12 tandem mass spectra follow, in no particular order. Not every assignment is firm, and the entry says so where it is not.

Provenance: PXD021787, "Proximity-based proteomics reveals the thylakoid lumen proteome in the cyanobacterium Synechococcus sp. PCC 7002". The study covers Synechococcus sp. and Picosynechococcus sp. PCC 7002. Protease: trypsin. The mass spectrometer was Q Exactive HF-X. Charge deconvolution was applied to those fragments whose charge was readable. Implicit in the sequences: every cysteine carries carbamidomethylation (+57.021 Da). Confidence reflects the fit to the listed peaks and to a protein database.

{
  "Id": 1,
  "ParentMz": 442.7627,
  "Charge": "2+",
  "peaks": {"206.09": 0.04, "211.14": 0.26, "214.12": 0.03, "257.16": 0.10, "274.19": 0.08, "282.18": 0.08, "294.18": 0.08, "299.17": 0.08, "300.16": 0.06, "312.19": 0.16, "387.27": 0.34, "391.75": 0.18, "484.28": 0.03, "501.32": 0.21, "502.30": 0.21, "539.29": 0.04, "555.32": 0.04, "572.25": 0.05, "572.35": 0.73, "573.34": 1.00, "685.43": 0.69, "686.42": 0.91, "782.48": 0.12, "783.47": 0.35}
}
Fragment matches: 274.19 is y2 +VR; 387.27 is y3 +I; 502.30 is y4 +N(+0.98); 573.34 is y5 +A; 686.42 is y6 +L; 783.47 is y7 +P; 312.19 is b3 +TPL; 257.16 is y2-NH3; 294.18 is b3-H2O; 211.14 is int. PL; 282.18 is int. PLA; 300.16 is int. LAN(+0.98)
Call: TPLAN(+0.98)IVR
Match confidence: 70%
Other possibilities: TPLAN(+0.98)LVR (25%)
Observed mass: 883.511 Da

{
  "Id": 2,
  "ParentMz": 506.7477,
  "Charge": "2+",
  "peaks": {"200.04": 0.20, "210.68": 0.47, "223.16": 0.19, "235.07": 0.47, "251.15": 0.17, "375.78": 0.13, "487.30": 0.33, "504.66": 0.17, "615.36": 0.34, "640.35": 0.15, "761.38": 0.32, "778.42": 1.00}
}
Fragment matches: 487.30 is y4; 615.36 is y5 +Q; 778.42 is y6 +Y; 235.07 is b2 +SM(+15.99)
Call: SM(+15.99)YQAIQR
Match confidence: 85%
Observed mass: 1011.481 Da

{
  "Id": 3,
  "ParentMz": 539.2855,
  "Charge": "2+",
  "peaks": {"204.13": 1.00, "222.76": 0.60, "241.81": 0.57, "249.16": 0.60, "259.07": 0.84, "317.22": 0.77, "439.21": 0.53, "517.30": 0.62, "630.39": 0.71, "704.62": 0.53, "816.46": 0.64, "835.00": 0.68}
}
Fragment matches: 204.13 is y2 +GK; 317.22 is y3 +L; 517.30 is y5 +AE; 630.39 is y6 +L
Call: TAQM(+15.99)LAELGK
Match confidence: 70%
Observed mass: 1076.556 Da

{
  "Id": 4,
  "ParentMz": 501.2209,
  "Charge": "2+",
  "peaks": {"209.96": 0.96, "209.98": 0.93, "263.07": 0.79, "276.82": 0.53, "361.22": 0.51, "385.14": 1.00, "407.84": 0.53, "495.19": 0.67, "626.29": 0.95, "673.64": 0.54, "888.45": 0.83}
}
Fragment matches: 385.14 is y4; 626.29 is y6 +IQ; 263.07 is b2 +M(+15.99)D; 495.19 is y5-H2O
Call: M(+15.99)DIIQHGGD
Match confidence: 80%
Observed mass: 1000.427 Da

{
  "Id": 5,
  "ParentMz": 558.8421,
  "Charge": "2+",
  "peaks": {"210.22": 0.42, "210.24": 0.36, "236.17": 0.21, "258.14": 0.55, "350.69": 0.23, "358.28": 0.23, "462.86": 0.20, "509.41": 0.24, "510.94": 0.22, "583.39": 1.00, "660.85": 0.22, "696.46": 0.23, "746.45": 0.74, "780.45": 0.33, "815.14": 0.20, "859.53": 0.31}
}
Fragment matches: 583.39 is y5; 746.45 is y6 +Y; 859.53 is y7 +I; 258.14 is b3 +SGI
Call: SGIIYPVIVR
Match confidence: 85%
Observed mass: 1115.670 Da

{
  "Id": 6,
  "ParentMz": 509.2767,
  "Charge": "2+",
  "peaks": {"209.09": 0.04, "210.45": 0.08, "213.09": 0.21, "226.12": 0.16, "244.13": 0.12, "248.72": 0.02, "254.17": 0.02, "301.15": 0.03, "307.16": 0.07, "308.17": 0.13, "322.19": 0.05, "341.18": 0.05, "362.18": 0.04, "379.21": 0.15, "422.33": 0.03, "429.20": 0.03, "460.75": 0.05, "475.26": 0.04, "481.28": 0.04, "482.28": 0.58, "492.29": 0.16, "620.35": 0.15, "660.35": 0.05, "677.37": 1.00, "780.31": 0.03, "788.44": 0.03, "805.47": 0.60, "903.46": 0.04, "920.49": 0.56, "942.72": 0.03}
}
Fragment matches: 322.19 is y2 +FR; 379.21 is y3 +G; 492.29 is y4 +L; 620.35 is y5 +Q; 677.37 is y6 +G; 805.47 is y7 +K; 920.49 is y8 +D; 460.75 is y8(2+); 213.09 is b2 +PD; 341.18 is b3 +K; 362.18 is y3-NH3; 475.26 is y4-NH3; 660.35 is y6-NH3; 788.44 is y7-NH3; 903.46 is y8-NH3; 244.13 is int. DK
Call: PDKGQLGFR
Match confidence: 99%
Observed mass: 1016.539 Da

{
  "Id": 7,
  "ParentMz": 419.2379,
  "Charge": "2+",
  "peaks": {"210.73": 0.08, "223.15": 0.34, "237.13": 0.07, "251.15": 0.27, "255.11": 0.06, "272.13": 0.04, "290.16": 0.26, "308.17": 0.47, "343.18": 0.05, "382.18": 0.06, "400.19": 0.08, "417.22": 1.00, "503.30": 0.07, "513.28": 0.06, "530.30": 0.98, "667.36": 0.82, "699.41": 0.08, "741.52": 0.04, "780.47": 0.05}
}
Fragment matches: 417.22 is y4; 530.30 is y5 +L; 667.36 is y6 +H; 308.17 is b3 +AVH; 272.13 is y2-NH3; 343.18 is y3-NH3; 400.19 is y4-NH3; 513.28 is y5-NH3; 290.16 is b3-H2O; 223.15 is int. HL-CO; 237.13 is int. VH; 251.15 is int. HL
Call: AVHLGANR
Match confidence: 80%
Observed mass: 836.461 Da

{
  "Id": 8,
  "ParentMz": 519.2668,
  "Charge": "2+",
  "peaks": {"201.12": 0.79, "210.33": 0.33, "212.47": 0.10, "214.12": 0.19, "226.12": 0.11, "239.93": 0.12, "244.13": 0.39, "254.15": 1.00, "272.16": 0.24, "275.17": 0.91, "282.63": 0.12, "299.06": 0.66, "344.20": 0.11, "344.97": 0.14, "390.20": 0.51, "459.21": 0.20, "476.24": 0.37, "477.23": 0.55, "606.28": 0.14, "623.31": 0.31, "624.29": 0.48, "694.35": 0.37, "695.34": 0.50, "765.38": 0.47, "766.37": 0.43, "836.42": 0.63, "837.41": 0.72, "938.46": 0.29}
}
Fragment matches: 275.17 is y3 +GAK; 390.20 is y4 +N(+0.98); 477.23 is y5 +S; 624.29 is y6 +F; 695.34 is y7 +A; 766.37 is y8 +A; 837.41 is y9 +A; 938.46 is y10 +T; 201.12 is b2 +VT; 272.16 is b3 +A; 459.21 is y5-H2O; 606.28 is y6-H2O; 254.15 is b3-H2O; 214.12 is int. AAA; 226.12 is int. TAA-H2O; 244.13 is int. TAA
Call: VTAAAFSN(+0.98)GAK
Match confidence: 99%
Observed mass: 1036.519 Da

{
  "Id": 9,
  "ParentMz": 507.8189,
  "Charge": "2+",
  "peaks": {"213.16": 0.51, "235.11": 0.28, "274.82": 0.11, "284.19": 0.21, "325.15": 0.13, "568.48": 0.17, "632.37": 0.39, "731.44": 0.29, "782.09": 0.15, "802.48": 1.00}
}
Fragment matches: 632.37 is y6; 731.44 is y7 +V; 802.48 is y8 +A; 213.16 is b2 +VI; 284.19 is b3 +A
Call: VIAVGTTVVR
Match confidence: 85%
Observed mass: 1013.623 Da

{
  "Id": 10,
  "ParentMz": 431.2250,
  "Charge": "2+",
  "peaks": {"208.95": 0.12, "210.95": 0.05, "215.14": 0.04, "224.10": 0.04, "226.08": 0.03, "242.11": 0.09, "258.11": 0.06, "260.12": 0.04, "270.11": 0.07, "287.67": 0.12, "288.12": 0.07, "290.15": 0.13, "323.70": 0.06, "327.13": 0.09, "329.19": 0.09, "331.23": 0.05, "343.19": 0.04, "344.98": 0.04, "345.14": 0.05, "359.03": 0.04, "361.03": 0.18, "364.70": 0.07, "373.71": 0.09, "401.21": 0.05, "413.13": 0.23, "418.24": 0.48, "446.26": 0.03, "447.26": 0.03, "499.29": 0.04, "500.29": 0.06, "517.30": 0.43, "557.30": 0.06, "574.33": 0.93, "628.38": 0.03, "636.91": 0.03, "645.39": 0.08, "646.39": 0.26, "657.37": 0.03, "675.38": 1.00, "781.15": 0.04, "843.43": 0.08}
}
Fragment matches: 290.15 is y2 +DR; 418.24 is y3 +K; 517.30 is y4 +V; 574.33 is y5 +G; 287.67 is y5(2+); 675.38 is y6 +T; 373.71 is y7(2+) +A; 288.12 is b3 +DAT; 345.14 is b4 +G; 401.21 is y3-NH3; 500.29 is y4-NH3; 557.30 is y5-NH3; 657.37 is y6-H2O; 329.19 is y6-H2O(2+); 364.70 is y7-H2O(2+); 270.11 is b3-H2O; 327.13 is b4-H2O; 260.12 is a3
Call: DATGVKDR
Match confidence: 99%
Observed mass: 860.435 Da

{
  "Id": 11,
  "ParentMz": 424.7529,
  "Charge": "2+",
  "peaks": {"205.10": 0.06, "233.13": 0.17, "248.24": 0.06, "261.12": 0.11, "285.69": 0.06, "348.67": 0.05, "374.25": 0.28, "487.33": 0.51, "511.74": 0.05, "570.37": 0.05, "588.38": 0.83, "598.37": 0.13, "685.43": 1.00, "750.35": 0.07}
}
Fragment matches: 374.25 is y3 +AKR; 487.33 is y4 +L; 588.38 is y5 +T; 685.43 is y6 +P; 261.12 is b2 +YP; 570.37 is y5-H2O; 285.69 is y5-H2O(2+); 233.13 is a2
Call: YPTLAKR
Match confidence: 99%
Observed mass: 847.491 Da

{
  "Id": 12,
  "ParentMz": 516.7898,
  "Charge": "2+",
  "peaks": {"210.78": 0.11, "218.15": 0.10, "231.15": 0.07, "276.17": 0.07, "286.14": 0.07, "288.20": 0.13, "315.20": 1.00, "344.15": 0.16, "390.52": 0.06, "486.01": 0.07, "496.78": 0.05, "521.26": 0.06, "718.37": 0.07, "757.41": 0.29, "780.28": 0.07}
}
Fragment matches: 218.15 is y2 +AK; 315.20 is y3 +P; 757.41 is y7; 276.17 is b2 +FK; 718.37 is b6; 344.15 is int. EDV
Call: FKEDVVPAK
Match confidence: 65%
Observed mass: 1031.565 Da